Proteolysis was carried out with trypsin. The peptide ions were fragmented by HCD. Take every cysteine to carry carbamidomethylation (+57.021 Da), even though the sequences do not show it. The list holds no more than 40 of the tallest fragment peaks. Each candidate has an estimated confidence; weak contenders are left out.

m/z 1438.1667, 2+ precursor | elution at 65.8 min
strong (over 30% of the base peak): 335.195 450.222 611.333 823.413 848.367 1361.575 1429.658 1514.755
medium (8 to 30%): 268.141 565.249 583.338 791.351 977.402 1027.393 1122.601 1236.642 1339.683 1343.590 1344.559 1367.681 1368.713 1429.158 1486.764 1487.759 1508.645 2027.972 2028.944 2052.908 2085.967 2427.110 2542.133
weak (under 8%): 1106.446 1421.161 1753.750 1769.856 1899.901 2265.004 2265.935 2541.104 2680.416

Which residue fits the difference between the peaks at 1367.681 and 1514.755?
Delta = 147.074; match: phenylalanine (F) (residue mass 147.068).

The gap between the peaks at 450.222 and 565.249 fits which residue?
Gap of 115.027 observed, consistent with residue mass 115.027 for aspartate (D).

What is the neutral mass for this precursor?
The m/z less the proton mass (1.00728), all multiplied by 2, is 2874.319 Da.

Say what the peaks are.
268.141 b2, 335.195 y3, 450.222 y4, 565.249 y5, 583.338 a5, 611.333 b5, 791.351 y7, 823.413 b7, 848.367 y8, 977.402 y9, 1106.446 y10, 1122.601 b10, 1236.642 b11, 1339.683 a12, 1344.559 y13-NH3, 1361.575 y13, 1367.681 b12, 1429.158 parent-H2O^2, 1429.658 parent-NH3^2, 1486.764 a13, 1487.759 a13 isotope, 1508.645 y14, 1514.755 b13, 1769.856 b16, 2027.972 b18, 2052.908 y19, 2265.004 y21

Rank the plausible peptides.
[Gln->pyro-Glu]-QRFPVPDSVLNMFPGTEEGPEDDSTK - 0.99